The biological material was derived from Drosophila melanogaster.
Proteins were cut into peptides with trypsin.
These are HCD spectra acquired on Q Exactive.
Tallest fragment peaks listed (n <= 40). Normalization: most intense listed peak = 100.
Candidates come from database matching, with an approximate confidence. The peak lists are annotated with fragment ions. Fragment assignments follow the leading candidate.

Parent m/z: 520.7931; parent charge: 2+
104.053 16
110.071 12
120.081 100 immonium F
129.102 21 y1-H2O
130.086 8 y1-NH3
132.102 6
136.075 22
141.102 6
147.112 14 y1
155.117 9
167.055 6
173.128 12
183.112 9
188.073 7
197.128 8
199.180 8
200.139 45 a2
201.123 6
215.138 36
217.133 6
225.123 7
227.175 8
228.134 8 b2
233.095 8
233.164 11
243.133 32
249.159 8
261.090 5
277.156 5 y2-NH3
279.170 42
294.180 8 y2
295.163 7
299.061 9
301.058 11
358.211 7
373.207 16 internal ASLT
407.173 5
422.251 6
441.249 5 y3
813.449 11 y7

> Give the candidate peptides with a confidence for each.
NIASLTFFK
Confidence: high

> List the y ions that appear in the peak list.
y1, y2, y3 and y7.